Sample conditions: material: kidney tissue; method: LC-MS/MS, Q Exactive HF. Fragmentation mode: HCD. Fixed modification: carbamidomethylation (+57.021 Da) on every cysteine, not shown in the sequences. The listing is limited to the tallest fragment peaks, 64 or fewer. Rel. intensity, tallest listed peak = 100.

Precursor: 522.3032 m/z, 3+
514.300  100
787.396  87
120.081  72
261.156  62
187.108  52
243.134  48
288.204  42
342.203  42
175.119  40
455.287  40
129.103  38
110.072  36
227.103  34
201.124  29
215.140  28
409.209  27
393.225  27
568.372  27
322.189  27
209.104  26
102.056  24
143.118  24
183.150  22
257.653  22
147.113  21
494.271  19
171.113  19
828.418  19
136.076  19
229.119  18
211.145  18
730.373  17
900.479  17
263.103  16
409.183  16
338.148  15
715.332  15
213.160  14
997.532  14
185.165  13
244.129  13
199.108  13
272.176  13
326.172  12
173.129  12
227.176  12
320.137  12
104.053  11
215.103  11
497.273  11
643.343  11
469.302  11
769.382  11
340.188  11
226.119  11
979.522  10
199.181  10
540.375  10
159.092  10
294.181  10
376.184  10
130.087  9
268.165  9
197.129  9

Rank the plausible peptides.
IEVLLPLGSEPELR
Match probability: 0.99
Competing matches: none

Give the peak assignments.
102.06: E immonium
175.12: y1
215.14: a2
243.13: b2
257.65: y4²⁺
268.17: PLG internal
288.20: y2
340.19: PEL internal
342.20: b3
455.29: b4
497.27: y4-NH3
514.30: y4
540.38: a5
568.37: b5
643.34: y5
730.37: y6
769.38: y7-H2O
787.40: y7
900.48: y8
979.52: y9-H2O
997.53: y9